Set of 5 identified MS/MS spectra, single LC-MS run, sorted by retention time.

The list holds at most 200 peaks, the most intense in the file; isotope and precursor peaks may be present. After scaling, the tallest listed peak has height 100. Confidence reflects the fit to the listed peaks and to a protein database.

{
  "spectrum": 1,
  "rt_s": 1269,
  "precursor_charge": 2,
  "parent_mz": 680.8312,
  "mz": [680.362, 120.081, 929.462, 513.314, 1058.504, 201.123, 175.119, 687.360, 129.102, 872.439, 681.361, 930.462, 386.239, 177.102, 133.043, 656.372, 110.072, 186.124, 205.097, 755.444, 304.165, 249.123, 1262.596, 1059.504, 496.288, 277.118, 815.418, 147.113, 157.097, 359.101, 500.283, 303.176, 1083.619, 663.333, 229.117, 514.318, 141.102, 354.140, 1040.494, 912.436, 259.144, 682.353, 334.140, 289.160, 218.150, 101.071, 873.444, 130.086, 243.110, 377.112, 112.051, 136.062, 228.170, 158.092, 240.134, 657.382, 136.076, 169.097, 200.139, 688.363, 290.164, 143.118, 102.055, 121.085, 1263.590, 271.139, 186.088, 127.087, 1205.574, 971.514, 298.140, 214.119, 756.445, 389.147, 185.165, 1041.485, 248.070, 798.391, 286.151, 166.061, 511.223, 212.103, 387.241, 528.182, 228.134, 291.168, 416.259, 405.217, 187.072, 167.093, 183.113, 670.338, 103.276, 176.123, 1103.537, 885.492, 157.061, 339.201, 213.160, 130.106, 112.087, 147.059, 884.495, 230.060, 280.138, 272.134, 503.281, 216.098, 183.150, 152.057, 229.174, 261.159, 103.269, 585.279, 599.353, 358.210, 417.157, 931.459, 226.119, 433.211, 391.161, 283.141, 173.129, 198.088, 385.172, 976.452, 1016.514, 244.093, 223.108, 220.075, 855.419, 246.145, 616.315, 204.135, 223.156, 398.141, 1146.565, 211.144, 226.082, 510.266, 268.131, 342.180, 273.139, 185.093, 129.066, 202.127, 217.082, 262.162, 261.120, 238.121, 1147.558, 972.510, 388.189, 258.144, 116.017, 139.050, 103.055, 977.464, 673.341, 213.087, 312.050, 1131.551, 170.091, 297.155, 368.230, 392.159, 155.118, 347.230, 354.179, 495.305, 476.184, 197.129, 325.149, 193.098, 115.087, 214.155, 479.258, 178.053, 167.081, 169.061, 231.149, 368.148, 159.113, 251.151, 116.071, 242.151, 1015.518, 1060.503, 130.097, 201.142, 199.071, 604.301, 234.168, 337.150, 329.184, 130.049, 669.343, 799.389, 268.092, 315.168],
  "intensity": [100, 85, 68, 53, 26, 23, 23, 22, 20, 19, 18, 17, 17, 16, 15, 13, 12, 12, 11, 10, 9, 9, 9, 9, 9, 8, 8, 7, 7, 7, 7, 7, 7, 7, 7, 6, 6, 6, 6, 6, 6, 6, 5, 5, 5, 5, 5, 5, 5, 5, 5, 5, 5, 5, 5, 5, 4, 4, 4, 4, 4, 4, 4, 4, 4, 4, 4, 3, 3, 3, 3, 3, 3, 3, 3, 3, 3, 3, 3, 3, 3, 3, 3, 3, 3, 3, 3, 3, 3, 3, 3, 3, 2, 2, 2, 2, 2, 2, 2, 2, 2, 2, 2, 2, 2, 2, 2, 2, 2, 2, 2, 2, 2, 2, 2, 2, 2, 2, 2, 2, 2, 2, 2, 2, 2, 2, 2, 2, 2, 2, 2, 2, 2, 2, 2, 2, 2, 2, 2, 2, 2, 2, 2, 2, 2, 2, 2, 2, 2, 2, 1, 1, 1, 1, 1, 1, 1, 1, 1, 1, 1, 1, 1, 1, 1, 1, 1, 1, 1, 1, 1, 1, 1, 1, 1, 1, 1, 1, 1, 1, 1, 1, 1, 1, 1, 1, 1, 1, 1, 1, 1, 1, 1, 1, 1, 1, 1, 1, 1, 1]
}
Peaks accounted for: 201.123 a2 | 129.102 y1-H2O | 386.239 y4 | 133.043 immonium C(cam) | 656.372 y7 | 755.444 y8 | 147.113 y1 | 500.283 y5 | 229.117 b2 | 218.150 y2 | 130.086 y1-NH3 | 200.139 y2-H2O | 102.055 immonium E | 971.514 y10 | 756.445 y8 isotope | 389.147 b3 | 387.241 y4 isotope | 599.353 y6 | 202.127 a2 isotope | 972.510 y10 isotope | 1131.551 y11 | 368.230 y4-H2O | 476.184 b4 | 201.142 y2-H2O isotope
Matches:
1. DIC(+57.02)SEVGVNPAAK with an M+1 precursor: very likely

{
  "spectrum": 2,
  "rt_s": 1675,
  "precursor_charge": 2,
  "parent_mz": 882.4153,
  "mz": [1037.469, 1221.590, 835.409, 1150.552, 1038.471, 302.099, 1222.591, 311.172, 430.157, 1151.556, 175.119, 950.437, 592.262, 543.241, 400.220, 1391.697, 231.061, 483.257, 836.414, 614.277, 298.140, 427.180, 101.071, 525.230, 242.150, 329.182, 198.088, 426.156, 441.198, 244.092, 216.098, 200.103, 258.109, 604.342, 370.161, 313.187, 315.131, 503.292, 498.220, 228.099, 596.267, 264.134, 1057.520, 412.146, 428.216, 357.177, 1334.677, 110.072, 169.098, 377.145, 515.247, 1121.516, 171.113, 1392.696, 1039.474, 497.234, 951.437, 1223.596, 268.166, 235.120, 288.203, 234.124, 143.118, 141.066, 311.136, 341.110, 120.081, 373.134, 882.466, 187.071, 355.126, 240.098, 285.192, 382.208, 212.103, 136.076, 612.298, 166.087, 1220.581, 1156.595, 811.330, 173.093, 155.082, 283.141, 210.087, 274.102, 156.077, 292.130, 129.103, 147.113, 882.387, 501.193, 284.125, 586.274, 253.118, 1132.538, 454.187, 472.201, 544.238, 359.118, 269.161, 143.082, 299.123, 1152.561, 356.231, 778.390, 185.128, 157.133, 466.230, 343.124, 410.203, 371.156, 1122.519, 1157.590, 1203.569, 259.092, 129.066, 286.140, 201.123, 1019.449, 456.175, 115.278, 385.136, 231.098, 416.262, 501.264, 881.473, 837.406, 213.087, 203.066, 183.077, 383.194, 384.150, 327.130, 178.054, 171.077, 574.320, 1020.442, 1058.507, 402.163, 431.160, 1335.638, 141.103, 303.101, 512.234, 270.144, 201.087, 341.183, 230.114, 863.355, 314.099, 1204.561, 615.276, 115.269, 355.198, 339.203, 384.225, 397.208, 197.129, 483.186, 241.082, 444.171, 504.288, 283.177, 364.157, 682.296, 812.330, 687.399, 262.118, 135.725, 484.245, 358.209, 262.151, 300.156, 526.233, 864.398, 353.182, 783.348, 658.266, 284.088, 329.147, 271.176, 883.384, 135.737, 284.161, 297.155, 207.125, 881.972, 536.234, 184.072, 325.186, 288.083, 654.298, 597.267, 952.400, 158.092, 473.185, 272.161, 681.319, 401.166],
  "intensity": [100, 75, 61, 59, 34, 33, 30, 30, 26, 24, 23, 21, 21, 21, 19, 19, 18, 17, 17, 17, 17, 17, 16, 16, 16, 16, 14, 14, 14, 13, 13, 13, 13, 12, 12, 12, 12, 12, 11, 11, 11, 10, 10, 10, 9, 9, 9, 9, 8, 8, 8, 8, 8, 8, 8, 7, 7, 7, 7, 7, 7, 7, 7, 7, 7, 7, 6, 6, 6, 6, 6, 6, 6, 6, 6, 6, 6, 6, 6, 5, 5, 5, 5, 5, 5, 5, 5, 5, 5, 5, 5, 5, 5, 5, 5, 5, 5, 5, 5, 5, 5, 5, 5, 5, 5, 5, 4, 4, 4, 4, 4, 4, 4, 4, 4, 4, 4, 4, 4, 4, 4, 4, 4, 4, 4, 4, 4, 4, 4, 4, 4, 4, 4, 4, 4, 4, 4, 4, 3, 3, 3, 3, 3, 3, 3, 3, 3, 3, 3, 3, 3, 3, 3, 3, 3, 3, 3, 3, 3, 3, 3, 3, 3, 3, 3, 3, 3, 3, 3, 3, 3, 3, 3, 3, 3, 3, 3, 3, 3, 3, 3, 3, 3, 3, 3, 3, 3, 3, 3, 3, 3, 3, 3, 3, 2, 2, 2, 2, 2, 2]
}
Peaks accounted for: 1221.590 y11 isotope | 1222.591 y11 2nd isotope | 543.241 b6 | 101.071 immonium Q | 525.230 b6-H2O | 258.109 b3 | 1057.520 y10-CH4SO | 515.247 a6 | 1121.516 y10 | 1223.596 y11 3rd isotope | 311.136 b4-H2O | 240.098 b3-H2O | 1220.581 y11 | 173.093 a2 | 129.103 y1-H2O | 147.113 y1 | 356.231 y3-H2O | 1122.519 y10 isotope | 183.077 b2-H2O | 574.320 y5 | 201.087 b2 | 230.114 a3 | 444.171 b5 | 687.399 y6 | 526.233 b6-H2O isotope | 329.147 b4 | 681.319 b8-H2O
Matches:
1. EAGADVVGM(+15.99)DDLAEQVK with an M+1 precursor: very likely

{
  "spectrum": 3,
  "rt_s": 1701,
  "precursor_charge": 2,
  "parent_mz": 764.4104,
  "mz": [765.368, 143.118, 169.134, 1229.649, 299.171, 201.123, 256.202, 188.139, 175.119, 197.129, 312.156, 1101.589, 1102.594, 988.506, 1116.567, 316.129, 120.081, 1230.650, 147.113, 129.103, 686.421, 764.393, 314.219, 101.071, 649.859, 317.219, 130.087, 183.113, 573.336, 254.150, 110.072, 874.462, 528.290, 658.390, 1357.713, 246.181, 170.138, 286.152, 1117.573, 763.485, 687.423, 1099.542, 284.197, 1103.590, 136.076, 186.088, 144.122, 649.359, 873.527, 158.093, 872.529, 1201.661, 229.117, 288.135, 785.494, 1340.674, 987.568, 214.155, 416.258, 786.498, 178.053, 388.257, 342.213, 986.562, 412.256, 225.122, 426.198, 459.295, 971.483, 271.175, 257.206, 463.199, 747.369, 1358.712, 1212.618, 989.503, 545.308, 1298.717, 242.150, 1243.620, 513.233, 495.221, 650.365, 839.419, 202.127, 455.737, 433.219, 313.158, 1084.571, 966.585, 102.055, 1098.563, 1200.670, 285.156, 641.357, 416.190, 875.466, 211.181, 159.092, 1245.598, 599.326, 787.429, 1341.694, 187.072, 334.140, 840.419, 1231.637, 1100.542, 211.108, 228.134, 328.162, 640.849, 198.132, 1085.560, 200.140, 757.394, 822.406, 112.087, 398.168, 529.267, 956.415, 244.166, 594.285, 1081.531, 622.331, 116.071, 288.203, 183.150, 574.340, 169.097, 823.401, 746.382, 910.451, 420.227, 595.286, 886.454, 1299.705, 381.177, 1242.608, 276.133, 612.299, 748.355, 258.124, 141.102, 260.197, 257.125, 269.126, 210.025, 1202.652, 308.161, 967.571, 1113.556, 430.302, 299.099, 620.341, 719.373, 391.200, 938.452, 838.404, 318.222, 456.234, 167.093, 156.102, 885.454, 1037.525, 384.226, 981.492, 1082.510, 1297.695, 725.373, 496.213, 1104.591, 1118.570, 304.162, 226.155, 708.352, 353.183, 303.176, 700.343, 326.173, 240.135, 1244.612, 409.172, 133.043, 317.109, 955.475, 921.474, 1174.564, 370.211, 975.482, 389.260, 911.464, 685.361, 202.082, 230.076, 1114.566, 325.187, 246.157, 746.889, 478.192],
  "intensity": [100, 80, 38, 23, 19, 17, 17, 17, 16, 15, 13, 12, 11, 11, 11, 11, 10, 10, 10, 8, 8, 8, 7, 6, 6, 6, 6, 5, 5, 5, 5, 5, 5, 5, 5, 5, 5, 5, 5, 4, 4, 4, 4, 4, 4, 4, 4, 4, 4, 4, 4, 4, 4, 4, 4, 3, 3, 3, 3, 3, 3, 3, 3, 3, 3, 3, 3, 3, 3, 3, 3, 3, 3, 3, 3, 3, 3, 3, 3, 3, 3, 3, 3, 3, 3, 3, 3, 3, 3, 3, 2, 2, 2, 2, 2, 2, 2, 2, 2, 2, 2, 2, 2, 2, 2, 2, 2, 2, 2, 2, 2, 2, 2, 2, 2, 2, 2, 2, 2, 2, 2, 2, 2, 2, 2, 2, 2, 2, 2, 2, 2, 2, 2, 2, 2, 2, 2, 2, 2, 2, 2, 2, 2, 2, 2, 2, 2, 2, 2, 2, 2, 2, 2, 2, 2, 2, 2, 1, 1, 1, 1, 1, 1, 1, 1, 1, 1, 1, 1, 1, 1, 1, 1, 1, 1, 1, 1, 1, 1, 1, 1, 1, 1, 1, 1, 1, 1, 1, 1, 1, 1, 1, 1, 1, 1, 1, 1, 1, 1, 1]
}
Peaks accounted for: 201.123 a2 | 1101.589 y11 | 1102.594 y11 isotope | 147.113 y1 | 129.103 y1-H2O | 686.421 y7 | 649.859 y13^2+ isotope | 317.219 y3 | 130.087 y1-NH3 | 573.336 y6 | 246.181 y2 | 687.423 y7 isotope | 1103.590 y11 2nd isotope | 649.359 y13^2+ | 873.527 y9 isotope | 872.529 y9 | 229.117 b2 | 785.494 y8 | 987.568 y10 isotope | 786.498 y8 isotope | 388.257 y4 | 986.562 y10 | 459.295 y5 | 650.365 y13^2+ 2nd isotope | 202.127 a2 isotope | 1084.571 y11-NH3 | 102.055 a1 | 1200.670 y12 | 211.108 b2-H2O | 640.849 y13-NH3^2+ | 822.406 b8-H2O | 574.340 y6 isotope | 308.161 b3-H2O | 318.222 y3 isotope | 1104.591 y11 3rd isotope | 326.173 b3 | 389.260 y4 isotope
Matches:
1. EVPVDNSVLNAAAVK with an M+2 precursor: very likely

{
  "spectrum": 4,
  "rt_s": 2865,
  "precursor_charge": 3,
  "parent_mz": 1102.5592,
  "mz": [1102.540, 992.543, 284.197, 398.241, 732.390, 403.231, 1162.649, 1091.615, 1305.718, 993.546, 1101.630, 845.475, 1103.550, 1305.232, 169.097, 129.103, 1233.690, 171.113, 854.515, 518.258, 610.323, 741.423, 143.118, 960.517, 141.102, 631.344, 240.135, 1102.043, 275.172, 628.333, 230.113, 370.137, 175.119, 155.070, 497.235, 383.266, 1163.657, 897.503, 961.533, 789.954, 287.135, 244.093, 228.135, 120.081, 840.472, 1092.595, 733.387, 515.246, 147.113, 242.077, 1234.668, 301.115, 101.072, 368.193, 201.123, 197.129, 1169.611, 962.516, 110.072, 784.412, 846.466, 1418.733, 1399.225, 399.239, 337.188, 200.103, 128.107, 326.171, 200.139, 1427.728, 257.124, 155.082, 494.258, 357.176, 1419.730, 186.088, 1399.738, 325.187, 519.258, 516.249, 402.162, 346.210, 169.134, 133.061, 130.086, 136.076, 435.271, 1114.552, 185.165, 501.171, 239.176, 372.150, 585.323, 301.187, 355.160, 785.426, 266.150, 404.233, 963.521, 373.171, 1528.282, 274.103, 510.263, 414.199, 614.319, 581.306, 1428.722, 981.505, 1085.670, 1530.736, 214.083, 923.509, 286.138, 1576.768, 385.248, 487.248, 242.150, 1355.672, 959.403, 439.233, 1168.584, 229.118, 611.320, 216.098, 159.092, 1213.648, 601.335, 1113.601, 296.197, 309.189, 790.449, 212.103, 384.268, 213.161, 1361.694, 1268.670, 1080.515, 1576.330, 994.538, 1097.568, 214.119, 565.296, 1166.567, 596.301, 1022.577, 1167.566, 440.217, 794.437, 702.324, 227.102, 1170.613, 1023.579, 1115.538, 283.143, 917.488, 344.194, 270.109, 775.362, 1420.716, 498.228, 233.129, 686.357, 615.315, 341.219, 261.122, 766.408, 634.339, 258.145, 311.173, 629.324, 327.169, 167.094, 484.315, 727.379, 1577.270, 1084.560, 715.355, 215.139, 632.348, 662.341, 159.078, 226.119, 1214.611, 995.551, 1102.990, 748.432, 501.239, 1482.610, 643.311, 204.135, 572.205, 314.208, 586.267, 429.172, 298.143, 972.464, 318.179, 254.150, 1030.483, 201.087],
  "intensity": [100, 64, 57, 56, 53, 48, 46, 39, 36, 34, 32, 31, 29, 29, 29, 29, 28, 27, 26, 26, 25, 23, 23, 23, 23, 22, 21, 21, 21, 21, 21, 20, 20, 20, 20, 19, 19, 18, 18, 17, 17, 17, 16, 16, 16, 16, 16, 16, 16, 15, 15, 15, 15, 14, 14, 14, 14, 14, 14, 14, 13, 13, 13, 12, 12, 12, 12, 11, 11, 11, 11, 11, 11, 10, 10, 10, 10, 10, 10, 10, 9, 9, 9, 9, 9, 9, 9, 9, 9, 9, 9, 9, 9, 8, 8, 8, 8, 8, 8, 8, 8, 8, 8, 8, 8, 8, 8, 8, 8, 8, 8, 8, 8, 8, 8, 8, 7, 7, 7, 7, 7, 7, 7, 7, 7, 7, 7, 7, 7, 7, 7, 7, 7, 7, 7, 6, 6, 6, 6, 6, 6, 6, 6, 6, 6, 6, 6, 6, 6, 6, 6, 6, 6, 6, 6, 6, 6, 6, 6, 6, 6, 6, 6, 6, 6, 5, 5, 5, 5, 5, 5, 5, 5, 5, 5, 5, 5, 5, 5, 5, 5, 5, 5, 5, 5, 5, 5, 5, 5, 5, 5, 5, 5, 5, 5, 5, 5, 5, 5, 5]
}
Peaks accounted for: 992.543 y10 | 284.197 b3 | 732.390 y8 | 403.231 y5 | 1162.649 y12 | 1091.615 y11 | 993.546 y10 isotope | 845.475 y9 | 129.103 y1-H2O | 1233.690 y13 | 171.113 b2 | 518.258 y6 | 143.118 a2 | 631.344 y7 | 275.172 y3 | 383.266 b4 | 1163.657 y12 isotope | 897.503 b9 | 244.093 internal DGA | 120.081 immonium F | 733.387 y8 isotope | 147.113 y1 | 301.115 internal GDQ | 101.072 immonium Q | 201.123 y2-NH3 | 200.103 internal AGA | 200.139 y2-H2O | 257.124 internal GQA | 357.176 internal DQI | 186.088 internal GAG | 519.258 y6 isotope | 402.162 internal TGDQ | 346.210 y4 | 130.086 y1-NH3 | 372.150 internal DGQA | 404.233 y5 isotope | 373.171 internal VTGD | 274.103 internal TGD | 414.199 internal GDQI | 614.319 y7-NH3 | 286.138 internal GLD | 242.150 internal AAV | 296.197 internal IVT-H2O | 384.268 b4 isotope | 766.408 b8-H2O | 258.145 y3-NH3 | 484.315 b5 | 632.348 y7 isotope | 314.208 internal IVT | 429.172 internal QDGQ
Matches:
1. AVIVTGDQITDASSGLDQDGQAAVFITLDGAGAK with an M+1 precursor: near certain

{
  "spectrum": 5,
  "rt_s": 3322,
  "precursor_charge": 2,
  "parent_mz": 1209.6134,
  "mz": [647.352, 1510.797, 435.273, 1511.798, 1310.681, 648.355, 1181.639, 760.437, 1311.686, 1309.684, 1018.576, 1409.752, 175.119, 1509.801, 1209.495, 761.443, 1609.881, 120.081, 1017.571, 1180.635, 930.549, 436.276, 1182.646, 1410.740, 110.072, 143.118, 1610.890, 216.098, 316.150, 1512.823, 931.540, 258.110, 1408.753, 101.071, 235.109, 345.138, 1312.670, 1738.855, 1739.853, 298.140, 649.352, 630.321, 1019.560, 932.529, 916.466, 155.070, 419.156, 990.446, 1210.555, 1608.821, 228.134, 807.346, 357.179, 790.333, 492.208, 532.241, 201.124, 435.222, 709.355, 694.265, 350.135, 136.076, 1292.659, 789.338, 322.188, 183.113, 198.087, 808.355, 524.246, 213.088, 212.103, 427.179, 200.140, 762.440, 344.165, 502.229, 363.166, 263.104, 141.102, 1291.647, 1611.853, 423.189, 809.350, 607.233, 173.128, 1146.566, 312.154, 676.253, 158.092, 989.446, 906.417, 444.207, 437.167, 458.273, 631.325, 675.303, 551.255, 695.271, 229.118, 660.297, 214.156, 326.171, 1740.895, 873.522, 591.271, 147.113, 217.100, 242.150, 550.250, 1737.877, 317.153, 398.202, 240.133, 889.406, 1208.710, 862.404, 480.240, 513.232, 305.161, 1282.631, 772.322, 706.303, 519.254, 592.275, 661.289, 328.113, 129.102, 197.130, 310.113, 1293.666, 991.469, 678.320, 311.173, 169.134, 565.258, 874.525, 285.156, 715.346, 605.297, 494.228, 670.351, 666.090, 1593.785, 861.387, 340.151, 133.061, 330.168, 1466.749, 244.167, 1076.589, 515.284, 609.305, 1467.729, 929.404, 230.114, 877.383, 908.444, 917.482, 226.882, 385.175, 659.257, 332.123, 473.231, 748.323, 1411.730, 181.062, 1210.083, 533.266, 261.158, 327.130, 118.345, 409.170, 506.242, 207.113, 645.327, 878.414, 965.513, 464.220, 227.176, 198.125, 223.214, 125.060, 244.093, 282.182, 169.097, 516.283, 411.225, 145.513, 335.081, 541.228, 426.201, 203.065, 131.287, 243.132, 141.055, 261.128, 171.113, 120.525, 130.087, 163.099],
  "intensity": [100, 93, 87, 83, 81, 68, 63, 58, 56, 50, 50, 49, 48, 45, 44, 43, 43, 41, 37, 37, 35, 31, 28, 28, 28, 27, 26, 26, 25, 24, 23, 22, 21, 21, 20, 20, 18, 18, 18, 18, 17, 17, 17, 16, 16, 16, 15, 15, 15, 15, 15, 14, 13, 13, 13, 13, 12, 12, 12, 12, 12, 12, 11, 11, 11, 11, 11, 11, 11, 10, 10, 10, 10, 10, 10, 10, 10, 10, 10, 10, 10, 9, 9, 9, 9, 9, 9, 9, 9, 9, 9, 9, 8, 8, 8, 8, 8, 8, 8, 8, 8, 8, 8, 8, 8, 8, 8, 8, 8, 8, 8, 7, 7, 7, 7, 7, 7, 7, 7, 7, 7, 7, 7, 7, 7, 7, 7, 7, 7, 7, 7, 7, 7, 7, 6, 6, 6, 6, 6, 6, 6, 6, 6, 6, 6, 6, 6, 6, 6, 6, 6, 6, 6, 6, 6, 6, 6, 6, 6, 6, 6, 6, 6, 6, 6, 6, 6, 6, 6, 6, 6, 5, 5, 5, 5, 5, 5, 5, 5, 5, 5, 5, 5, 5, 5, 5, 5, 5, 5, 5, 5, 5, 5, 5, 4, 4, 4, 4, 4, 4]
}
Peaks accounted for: 647.352 y5 | 1510.797 y13 isotope | 435.273 y3 | 1511.798 y13 2nd isotope | 1310.681 y11 isotope | 648.355 y5 isotope | 1181.639 y10 isotope | 760.437 y6 | 1311.686 y11 2nd isotope | 1309.684 y11 | 1018.576 y9 isotope | 1409.752 y12 isotope | 175.119 y1 | 1509.801 y13 | 761.443 y6 isotope | 120.081 immonium F | 1017.571 y9 | 1180.635 y10 | 930.549 y8 | 436.276 y3 isotope | 1182.646 y10 2nd isotope | 143.118 internal GI-CO | 216.098 internal SQ | 316.150 b3 | 258.110 internal QE | 1408.753 y12 | 101.071 immonium Q | 235.109 internal FS | 345.138 internal SQE | 298.140 b3-H2O | 630.321 y5-NH3 | 990.446 b9-NH3 | 807.346 b7 | 357.179 internal QEV | 790.333 b7-NH3 | 492.208 internal FSQE | 532.241 b5-H2O | 201.124 b2 | 350.135 internal SDF | 136.076 immonium Y | 1292.659 y11-NH3 | 789.338 b7-H2O | 322.188 y2 | 183.113 b2-H2O | 198.087 internal SQ-H2O | 808.355 b7 isotope | 213.088 internal PD | 762.440 y6 2nd isotope | 363.166 internal FSQ | 263.104 internal DF | 173.128 a2 | 312.154 internal EVT-H2O | 158.092 y1-NH3 | 989.446 b9-H2O | 906.417 b8 | 444.207 internal SQEV | 437.167 internal SDFS | 631.325 y5-NH3 isotope | 551.255 b5 isotope | 229.118 internal EV | 660.297 b6-H2O | 326.171 internal LPD | 873.522 y7 | 217.100 internal SQ isotope | 550.250 b5 | 317.153 b3 isotope | 889.406 b8-NH3 | 305.161 y2-NH3 | 661.289 b6-NH3 | 1293.666 y11-NH3 isotope | 678.320 b6 | 874.525 y7 isotope | 330.168 internal EVT | 230.114 internal QE-CO | 332.123 internal SDF-H2O | 533.266 y4-NH3 | 261.158 internal LF | 327.130 internal SQE-H2O | 207.113 internal FS-CO | 227.176 internal IL | 203.065 internal SD | 171.113 internal GI
Matches:
1. LSDFSQEVTVEYSGILPDLFR with an M+3 precursor: near certain

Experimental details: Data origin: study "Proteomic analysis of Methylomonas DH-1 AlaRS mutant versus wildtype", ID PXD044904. The sample originates from Methylomonas sp. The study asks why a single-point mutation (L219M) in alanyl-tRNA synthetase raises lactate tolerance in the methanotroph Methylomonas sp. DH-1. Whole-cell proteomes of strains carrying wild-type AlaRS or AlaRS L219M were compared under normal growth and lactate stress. Experimental condition: strain: DH-1; material: cells; medium: nitrate mineral salts medium with 20% methane. The protein sample was treated with trypsin for digestion. MS/MS on Q Exactive Plus, fragmentation by HCD.